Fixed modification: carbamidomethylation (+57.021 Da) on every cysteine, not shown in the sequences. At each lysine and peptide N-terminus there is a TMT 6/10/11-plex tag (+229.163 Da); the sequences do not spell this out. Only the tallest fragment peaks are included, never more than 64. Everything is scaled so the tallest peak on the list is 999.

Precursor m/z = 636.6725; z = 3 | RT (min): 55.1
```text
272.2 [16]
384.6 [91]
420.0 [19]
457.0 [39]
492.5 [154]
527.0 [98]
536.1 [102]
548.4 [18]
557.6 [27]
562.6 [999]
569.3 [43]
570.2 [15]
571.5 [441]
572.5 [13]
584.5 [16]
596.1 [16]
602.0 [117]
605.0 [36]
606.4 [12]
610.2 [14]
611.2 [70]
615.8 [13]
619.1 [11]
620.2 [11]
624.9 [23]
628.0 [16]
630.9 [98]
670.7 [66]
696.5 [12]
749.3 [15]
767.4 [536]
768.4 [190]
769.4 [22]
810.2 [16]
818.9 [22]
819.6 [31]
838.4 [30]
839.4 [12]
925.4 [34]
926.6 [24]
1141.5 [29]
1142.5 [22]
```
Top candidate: EHSISEASAPTPSLPR 0.99
Theoretical neutral mass: 1906.9951 Da | Matched intensity: 55% | Species: Mus musculus | Order not fixed by the main ion series: E1-E6, P10-T11, P12-L14, P15-R16
Fragment matches: {"767.4": "y7", "571.5": "b9^2+", "768.4": "y7 M+1", "492.5": "b7^2+", "536.1": "b8^2+", "527.0": "b8-H2O^2+", "630.9": "precursor-H2O^3+", "384.6": "y7^2+", "569.3": "y5", "457.0": "b6^2+", "925.4": "y9", "838.4": "y8", "1141.5": "b9", "926.6": "y9 M+1", "818.9": "b14^2+", "1142.5": "b9 M+1", "570.2": "y5 M+1", "839.4": "y8 M+1"}

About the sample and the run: Sample: Mus musculus. The digesting enzyme was trypsin. Frag. method: CID. Expect fragment mass errors of up to 0.5 m/z.